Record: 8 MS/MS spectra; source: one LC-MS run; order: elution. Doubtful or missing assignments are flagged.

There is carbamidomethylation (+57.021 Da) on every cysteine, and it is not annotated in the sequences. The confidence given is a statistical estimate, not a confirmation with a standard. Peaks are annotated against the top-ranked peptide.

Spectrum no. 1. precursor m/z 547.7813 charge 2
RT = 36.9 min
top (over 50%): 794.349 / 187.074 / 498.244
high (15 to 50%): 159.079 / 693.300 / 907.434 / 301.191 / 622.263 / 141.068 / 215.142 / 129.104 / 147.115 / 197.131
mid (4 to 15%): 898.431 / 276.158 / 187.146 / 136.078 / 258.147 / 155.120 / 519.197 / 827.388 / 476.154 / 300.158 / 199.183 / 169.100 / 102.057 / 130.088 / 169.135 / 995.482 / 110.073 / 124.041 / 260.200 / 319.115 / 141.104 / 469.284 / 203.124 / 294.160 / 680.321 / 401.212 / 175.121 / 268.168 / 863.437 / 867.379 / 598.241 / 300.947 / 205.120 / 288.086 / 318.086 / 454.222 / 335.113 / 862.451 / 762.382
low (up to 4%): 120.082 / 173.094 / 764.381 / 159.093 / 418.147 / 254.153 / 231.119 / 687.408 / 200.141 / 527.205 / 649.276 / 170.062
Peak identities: no ion series assigned
Candidate peptides: unassigned

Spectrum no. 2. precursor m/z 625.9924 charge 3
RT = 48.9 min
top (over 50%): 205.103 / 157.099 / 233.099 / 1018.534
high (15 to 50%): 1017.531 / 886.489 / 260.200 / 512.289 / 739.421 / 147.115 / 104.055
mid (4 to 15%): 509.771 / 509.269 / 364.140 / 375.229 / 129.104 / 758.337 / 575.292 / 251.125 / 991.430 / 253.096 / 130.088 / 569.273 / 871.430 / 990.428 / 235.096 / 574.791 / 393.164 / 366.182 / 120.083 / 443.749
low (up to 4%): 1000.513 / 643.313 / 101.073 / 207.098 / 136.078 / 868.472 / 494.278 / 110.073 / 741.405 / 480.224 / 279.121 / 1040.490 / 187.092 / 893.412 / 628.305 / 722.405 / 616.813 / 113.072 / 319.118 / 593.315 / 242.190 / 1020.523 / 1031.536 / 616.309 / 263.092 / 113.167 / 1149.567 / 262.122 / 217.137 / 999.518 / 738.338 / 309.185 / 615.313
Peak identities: no ion series assigned
Candidate peptides: unknown

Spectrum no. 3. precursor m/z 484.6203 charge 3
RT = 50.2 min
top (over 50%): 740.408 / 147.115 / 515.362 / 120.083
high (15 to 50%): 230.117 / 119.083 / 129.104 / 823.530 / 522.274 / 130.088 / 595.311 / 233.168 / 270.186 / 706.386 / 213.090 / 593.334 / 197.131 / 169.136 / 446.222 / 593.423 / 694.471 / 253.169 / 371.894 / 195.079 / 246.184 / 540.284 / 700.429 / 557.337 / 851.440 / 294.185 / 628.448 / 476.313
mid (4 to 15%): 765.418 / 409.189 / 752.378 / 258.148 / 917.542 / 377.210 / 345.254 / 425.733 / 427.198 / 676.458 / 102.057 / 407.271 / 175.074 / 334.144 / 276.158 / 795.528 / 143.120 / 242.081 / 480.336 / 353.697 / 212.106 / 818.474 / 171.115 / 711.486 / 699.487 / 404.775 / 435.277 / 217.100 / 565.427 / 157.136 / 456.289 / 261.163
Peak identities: no ion series assigned
Candidate peptides: no reliable match

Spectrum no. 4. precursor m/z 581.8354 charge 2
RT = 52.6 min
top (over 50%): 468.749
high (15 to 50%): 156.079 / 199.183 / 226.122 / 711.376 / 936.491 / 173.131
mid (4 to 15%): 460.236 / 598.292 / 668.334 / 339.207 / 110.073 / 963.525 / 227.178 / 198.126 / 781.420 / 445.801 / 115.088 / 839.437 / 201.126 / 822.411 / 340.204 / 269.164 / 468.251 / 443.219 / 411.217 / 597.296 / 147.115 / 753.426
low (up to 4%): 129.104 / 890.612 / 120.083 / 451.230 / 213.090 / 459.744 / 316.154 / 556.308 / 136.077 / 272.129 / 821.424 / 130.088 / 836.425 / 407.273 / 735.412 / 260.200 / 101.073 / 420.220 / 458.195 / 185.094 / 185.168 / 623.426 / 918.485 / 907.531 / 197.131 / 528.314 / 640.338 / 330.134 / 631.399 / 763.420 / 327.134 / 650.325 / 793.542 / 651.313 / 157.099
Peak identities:
- 101.073: imm. Q
- 110.073: imm. H
- 156.079: y1
- 198.126: int(PQ-CO)
- 199.183: a2
- 226.122: int(PQ)
- 227.178: b2
- 269.164: y2
- 330.134: int(EEA)
- 339.207: int(IPQ)
- 340.204: y3
- 411.217: y7-H2O^2
- 420.220: y7^2
- 443.219: int(IEEA)
- 459.744: y8-H2O^2
- 460.236: y8-NH3^2
- 468.251: int(PQIE)
- 468.749: y8^2
- 597.296: int(PQIEE)
- 598.292: y5
- 668.334: int(PQIEEA)
- 711.376: y6
- 821.424: y7-H2O
- 822.411: y7-NH3
- 839.437: y7
- 918.485: y8-H2O
- 936.491: y8
Candidate peptides:
1. LIPQIEEALH, probability 95%
Protein: Enoyl-CoA hydratase (CKN69_08345, A0A2R7ZZ70)

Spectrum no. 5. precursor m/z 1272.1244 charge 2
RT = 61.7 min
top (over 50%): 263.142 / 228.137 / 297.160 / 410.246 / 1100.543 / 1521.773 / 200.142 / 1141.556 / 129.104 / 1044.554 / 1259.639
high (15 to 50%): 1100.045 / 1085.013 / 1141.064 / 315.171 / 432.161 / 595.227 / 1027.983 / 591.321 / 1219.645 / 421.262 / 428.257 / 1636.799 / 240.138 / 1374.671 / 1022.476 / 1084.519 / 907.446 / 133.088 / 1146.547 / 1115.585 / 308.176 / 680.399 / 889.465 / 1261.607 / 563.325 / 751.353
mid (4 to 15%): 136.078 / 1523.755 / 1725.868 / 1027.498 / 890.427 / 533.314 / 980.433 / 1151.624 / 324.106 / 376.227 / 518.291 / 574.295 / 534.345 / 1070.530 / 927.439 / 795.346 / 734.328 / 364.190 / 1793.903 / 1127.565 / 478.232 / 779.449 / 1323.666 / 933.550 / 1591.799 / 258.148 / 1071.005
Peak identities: no ion series assigned
Candidate peptides: no reliable match

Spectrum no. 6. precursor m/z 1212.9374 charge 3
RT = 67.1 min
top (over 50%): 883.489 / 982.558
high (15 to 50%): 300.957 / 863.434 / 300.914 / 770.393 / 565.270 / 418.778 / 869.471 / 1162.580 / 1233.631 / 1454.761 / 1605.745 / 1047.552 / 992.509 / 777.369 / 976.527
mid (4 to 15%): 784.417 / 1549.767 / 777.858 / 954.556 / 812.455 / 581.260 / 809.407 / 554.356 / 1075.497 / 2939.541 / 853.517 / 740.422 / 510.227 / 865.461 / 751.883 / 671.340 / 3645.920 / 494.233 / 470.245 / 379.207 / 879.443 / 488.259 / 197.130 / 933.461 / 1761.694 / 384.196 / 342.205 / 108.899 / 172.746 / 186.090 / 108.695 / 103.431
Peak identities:
- 379.207: y3
- 470.245: b5-H2O
- 488.259: b5
- 494.233: y4
- 565.270: y5
- 863.434: y8
- 976.527: y9
- 1047.552: y10
- 1162.580: y11
- 1233.631: y12
- 1605.745: y16
Candidate peptides:
1. SIMGVM(ox)SLGVGQGADVVITAEGADEADAINAIADTMK, probability 90%
Protein: Phosphocarrier protein HPr (CKN69_08025, A0A2R8A012)

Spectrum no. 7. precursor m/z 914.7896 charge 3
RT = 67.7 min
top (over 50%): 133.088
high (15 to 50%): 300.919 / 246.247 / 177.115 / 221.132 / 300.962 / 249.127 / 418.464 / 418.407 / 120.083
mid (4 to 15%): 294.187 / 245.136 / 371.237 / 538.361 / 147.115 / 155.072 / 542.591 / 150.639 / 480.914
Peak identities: no ion series assigned
Candidate peptides: unassigned

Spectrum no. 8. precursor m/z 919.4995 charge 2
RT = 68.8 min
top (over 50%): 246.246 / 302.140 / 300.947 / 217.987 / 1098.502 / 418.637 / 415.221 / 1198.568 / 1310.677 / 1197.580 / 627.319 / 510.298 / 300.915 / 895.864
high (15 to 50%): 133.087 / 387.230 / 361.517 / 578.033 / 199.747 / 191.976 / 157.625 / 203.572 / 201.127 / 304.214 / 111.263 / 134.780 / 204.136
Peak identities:
- 302.140: b3
- 415.221: b4
- 510.298: b5-H2O
- 627.319: y5
- 1098.502: y9
- 1197.580: y10
- 1310.677: y11
Candidate peptides:
1. SVDLLLVDDIQFFADK, probability 90%

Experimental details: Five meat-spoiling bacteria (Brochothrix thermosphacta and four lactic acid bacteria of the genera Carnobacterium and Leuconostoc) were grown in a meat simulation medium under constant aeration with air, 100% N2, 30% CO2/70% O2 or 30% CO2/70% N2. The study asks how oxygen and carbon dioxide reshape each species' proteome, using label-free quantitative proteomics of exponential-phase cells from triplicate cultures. Recorded for this sample: material: bacterial cells; medium: meat simulation medium; time: exponential growth phase. Protein digestion was performed with trypsin. How were the spectra acquired? On Q Exactive HF-X, using HCD.